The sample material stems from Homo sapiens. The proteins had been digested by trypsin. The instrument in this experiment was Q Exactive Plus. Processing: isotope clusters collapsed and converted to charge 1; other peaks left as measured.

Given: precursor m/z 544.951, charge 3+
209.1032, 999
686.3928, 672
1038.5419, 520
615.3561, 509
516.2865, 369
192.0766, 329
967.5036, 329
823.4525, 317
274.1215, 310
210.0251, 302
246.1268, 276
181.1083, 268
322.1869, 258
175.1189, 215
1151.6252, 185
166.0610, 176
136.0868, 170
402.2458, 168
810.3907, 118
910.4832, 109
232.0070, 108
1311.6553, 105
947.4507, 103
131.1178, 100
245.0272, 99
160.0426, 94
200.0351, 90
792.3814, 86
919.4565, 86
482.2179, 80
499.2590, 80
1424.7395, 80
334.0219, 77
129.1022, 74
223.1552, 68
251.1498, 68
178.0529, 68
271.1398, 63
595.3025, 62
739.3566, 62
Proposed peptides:
1) AHLC[Carbamidomethyl]IAGSHAVNGVAR 0.99
Molecular formula: C68H113N25O20S; Theoretical neutral mass: 1631.8314 Da; Intensity explained: 79%; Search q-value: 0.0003
What each peak is: 175.12 [y1]; 181.11 [a2]; 209.10 [b2]; 223.16 [int HL-CO]; 246.13 [int LC[Carbamidomethyl]-CO]; 251.15 [int HL]; 271.14 [int VNG]; 274.12 [int LC[Carbamidomethyl]]; 322.19 [b3]; 402.25 [y4]; 482.22 [b4]; 499.26 [y5-NH3]; 516.29 [y5]; 595.30 [b5]; 615.36 [y6]; 686.39 [y7]; 792.38 [b8-H2O]; 810.39 [b8]; 823.45 [y8]; 910.48 [y9]; 919.46 [a9]; 947.45 [b9]; 967.50 [y10]; 1038.54 [y11]; 1151.63 [y12]; 1311.66 [y13]; 1424.74 [y14]